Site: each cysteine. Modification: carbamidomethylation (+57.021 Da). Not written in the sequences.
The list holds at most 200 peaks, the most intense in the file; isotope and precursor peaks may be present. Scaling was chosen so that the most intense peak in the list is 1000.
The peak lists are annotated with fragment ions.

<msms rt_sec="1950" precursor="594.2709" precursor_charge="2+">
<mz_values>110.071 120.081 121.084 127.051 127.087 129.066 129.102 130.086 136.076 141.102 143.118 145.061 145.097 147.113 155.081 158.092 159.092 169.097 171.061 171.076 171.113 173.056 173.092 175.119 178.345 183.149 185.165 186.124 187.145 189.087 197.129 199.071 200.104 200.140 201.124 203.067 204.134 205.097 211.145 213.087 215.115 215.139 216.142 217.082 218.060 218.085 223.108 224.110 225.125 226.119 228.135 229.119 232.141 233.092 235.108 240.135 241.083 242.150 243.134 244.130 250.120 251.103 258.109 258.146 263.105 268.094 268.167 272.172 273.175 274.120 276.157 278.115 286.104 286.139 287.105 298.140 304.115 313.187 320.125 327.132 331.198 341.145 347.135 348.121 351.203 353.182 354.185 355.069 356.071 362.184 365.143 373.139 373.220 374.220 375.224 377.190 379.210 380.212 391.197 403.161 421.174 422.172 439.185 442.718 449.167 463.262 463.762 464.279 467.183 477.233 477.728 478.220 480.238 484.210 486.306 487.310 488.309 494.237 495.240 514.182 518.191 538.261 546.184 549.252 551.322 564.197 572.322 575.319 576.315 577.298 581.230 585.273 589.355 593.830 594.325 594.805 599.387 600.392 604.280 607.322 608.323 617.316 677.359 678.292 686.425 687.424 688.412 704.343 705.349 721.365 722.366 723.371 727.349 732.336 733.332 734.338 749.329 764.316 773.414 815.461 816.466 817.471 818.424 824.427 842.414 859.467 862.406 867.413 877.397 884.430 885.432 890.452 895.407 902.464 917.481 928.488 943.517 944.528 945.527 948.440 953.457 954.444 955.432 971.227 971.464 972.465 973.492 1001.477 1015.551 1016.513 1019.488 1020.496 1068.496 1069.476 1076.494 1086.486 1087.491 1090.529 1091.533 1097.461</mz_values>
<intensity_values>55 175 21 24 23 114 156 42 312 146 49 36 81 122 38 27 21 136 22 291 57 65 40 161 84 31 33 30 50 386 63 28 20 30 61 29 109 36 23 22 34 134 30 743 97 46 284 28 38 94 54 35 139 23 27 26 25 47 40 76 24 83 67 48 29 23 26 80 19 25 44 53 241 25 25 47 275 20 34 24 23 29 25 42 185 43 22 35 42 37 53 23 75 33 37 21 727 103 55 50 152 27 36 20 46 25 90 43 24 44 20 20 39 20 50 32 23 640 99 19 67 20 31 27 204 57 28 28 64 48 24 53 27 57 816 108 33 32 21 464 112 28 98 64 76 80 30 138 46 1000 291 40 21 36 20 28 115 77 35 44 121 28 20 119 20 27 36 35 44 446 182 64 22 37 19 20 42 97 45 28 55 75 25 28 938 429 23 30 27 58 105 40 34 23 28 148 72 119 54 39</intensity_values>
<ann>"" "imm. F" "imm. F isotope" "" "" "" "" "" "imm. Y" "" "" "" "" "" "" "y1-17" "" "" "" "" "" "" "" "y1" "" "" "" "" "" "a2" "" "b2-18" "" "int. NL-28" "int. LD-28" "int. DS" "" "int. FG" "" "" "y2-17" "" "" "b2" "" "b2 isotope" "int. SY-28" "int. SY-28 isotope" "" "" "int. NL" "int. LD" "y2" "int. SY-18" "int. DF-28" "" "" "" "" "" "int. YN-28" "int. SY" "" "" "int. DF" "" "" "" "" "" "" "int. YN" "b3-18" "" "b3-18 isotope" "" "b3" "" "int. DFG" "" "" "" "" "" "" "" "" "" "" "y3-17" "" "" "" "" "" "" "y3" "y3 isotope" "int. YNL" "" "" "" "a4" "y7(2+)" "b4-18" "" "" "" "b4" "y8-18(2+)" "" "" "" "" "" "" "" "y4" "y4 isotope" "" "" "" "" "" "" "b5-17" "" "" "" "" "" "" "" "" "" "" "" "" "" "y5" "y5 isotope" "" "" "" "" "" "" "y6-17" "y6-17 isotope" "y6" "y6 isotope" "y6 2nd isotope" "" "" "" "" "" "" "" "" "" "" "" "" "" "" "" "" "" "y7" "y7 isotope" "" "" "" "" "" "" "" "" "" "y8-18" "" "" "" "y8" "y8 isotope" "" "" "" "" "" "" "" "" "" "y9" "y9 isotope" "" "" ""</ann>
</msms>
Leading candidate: TDSYNLDFGR
Est. probability: 0.99
Other candidates: -
Modified residues: none
Calculated mass: 1186.5255 Da
Precursor mass error: +1.5 ppm
Cleavages seen: 9 of 9
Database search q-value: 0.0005
Precursor neutral mass: 1186.527 Da
Peptide ends: one end was not made by the enzyme
Residues the ladder does not order: none

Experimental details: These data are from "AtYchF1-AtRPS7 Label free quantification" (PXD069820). Source organism: Arabidopsis thaliana. Recorded for this sample: material: whole seedlings; time: 11 days old. Proteolytic enzyme: trypsin. Spectra were recorded on Orbitrap Fusion Lumos using HCD fragmentation.